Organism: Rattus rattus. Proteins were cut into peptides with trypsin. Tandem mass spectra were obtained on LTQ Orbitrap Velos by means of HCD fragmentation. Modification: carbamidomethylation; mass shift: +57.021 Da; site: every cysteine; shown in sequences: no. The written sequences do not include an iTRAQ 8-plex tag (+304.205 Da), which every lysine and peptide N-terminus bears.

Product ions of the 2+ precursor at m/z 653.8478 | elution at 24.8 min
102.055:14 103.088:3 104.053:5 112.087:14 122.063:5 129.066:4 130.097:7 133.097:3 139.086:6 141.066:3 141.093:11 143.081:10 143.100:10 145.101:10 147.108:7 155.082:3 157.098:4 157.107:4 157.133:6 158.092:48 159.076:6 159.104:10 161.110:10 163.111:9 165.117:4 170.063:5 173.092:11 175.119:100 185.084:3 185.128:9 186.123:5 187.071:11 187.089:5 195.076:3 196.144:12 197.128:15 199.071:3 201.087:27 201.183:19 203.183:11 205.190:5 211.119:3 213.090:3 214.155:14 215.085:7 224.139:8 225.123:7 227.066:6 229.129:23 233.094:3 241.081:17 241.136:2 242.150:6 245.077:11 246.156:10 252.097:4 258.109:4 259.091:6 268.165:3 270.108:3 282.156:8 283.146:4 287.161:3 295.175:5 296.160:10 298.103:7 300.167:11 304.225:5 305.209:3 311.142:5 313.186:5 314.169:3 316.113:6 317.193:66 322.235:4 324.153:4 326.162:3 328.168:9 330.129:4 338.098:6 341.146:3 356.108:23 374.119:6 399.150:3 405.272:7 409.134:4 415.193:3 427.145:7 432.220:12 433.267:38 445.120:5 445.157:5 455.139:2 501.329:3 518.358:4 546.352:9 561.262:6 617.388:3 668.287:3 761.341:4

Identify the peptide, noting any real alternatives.
QLAEEDAAR - almost certain, 99%

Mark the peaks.
imm E = 102.055 | imm R-NH3 = 112.087 | y1-H2O = 157.107 | y1-NH3 = 158.092 | y1 = 175.119 | y2-NH3 = 229.129 | y2 = 246.156 | int. DAA = 258.109 | int. LAE-H2O = 296.160 | int. EDA-H2O = 298.103 | y3-NH3 = 300.167 | whole tag = 305.209 | int. LAE = 314.169 | int. EDA = 316.113 | y3 = 317.193 | int. AEE = 330.129 | int. EED-H2O = 356.108 | int. EED = 374.119 | a1 = 405.272 | y4-NH3 = 415.193 | y4 = 432.220 | b1 = 433.267 | int. AEED = 445.157 | a2 = 518.358 | b2 = 546.352 | y5 = 561.262 | b3 = 617.388 | y7 = 761.341

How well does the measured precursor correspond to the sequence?
Computed m/z 653.8489, giving -1.6 ppm error.

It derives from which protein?
Plectin (Plec, A0A0G2K5T2, Rattus norvegicus), residues 2020 to 2028.

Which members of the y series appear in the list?
y1, y2, y3, y4, y5 and y7.

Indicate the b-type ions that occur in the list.
b1, b2 and b3.